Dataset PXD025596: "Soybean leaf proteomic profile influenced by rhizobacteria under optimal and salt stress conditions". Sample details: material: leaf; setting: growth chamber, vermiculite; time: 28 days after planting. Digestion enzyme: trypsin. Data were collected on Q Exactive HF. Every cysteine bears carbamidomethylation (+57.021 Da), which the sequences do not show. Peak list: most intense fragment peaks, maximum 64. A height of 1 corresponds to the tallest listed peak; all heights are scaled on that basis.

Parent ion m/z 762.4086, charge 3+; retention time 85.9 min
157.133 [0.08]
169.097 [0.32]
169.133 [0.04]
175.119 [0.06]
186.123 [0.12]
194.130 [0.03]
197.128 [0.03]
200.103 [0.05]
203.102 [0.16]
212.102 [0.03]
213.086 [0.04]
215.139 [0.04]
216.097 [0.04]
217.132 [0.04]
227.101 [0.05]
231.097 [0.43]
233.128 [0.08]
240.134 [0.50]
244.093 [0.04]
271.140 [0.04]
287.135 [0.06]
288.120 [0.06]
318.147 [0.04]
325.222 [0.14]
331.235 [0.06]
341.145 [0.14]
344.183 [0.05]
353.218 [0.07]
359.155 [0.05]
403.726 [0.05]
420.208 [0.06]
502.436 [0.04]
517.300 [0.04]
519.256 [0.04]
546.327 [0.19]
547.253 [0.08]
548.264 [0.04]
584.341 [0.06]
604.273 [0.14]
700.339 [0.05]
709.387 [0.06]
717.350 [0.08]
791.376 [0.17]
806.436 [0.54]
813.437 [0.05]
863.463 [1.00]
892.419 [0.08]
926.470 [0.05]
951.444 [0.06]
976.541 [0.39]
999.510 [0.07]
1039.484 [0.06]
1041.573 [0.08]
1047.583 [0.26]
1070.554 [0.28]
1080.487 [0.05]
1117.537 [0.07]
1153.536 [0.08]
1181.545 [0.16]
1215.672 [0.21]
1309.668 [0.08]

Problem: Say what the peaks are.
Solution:
331.235 y3
546.327 y5
709.387 y6
806.436 y7
403.726 y7++
863.463 y8
976.541 y9
1047.583 y10
1215.672 y12
584.341 b5
813.437 b7
999.510 b9
1070.554 b10
1309.668 b13
353.218 b3-H2O
169.097 internal AP
200.103 internal QA
203.102 internal TE-CO
213.086 internal TE-H2O
216.097 internal SQ
231.097 internal TE
240.134 internal APA
244.093 internal EN
287.135 internal SQA
288.120 internal TEG
318.147 internal GPY
341.145 internal QTE-H2O
359.155 internal QTE
547.253 internal PYSQA

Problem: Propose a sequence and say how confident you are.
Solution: IKENVQTEGAPAALGPYSQAIK
Reliability: 0.99

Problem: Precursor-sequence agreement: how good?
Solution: That is an error of -1.0 ppm, since the calculated m/z is 762.4094.

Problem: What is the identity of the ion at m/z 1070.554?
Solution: Peak m/z 1070.554 -> b10: the first 10 residues (IKENVQTEGA), charge 1+.

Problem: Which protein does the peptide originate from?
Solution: Uncharacterized protein (LOC100500302, I1M6R4), residues 64 to 85; it is shared, with other genes numbering 1.

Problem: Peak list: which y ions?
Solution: y3, y5, y6, y7, y8, y9, y10 and y12.